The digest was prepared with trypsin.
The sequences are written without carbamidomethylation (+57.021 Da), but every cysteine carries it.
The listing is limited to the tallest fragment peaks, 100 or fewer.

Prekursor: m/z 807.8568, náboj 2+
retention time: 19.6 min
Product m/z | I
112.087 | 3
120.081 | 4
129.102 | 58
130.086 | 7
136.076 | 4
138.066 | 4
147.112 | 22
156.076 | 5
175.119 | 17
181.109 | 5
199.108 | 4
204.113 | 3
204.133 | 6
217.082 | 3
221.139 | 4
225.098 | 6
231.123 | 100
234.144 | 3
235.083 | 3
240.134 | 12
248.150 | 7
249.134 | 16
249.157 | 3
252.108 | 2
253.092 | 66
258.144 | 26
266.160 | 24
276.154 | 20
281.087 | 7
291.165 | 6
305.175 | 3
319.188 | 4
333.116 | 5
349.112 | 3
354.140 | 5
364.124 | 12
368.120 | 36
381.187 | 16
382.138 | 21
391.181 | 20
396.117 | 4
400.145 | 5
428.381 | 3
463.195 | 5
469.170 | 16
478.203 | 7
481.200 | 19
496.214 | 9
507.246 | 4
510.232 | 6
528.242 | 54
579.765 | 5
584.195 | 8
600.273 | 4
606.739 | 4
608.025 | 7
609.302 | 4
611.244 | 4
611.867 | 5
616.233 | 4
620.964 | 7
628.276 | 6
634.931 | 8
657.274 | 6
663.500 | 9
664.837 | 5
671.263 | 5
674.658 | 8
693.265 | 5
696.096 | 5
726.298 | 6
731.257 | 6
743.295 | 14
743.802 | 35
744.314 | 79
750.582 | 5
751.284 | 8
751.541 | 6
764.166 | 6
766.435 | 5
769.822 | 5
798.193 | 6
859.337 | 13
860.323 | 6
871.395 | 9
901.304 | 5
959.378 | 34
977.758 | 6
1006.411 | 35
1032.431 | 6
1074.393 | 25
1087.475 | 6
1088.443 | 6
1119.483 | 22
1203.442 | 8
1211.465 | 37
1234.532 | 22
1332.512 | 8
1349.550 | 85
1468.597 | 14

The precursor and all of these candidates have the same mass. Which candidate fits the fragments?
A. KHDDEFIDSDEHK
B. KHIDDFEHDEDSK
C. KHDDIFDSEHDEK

Option C, KHDDIFDSEHDEK. Per candidate, the matched b and y ions number 11 for A, 9 for B and 19 for C.

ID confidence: very strong
What each peak is:
| m/z | ion |
|---|---|
| 1349.550 | y11 |
| 744.314 | y6 |
| 253.092 | HD internal |
| 129.102 | y1-H2O |
| 528.242 | y4 |
| 368.120 | HDD internal |
| 1006.411 | y8 |
| 743.802 | y12++ |
| 258.144 | y2-H2O |
| 266.160 | b2 |
| 1234.532 | y10 |
| 1119.483 | y9 |
| 147.112 | y1 |
| 382.138 | EHD internal |
| 391.181 | y3 |
| 276.154 | y2 |
| 481.200 | HDDI internal |
| 469.170 | DSEH internal |
| 381.187 | b3 |
| 249.134 | b2-NH3 |
| 1468.597 | b12 |
| 859.337 | y7 |
| 364.124 | EHD-H2O internal |
| 871.395 | b7 |
| 496.214 | b4 |
| 1332.512 | y11-NH3 |
| 248.150 | b2-H2O |
| 478.203 | b4-H2O |
| 130.086 | y1-NH3 |
| 510.232 | y4-H2O |
| 225.098 | HD-CO internal |
| 726.298 | y6-H2O |
| 1087.475 | b9 |
| 657.274 | y5 |
| 354.140 | SEH internal |
| 609.302 | b5 |
| 120.081 | immonium F |
| 217.082 | SE internal |